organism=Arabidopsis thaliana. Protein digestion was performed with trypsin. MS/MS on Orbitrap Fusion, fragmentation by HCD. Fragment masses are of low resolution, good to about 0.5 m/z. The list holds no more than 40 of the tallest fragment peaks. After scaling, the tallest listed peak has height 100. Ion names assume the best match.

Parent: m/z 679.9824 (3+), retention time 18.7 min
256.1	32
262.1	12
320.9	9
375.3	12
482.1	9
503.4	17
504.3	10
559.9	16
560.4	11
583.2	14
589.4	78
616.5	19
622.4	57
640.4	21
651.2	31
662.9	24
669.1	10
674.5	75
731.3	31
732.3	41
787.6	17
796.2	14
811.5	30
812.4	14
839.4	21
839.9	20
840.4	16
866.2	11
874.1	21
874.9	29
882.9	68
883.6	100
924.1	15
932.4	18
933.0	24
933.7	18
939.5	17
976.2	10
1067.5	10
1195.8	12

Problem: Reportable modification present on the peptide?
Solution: None.

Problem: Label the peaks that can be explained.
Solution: 256.1 = b3-H2O, 262.1 = y2, 320.9 = y5 2+, 375.3 = y3, 503.4 = y4, 589.4 = y15 3+ or y10-H2O 2+, 640.4 = y5, 651.2 = y17 3+, 662.9 = y11 2+, 731.3 = y12 2+, 796.2 = y13 2+, 811.5 = y7, 812.4 = y7 isotope, 839.4 = y14 2+, 874.1 = y15-H2O 2+, 882.9 = y15 2+, 932.4 = y16 2+ or b17 2+, 939.5 = y8, 976.2 = y17 2+, 1067.5 = y9, 1195.8 = y10

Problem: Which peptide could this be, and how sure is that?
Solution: SSVSSEHEQQQGNHQISR 0.99

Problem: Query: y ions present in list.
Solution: y2, y3, y4, y5, y7, y8, y9, y10, y11, y12, y13, y14, y15 and y17.

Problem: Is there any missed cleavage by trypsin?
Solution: No missed cleavages.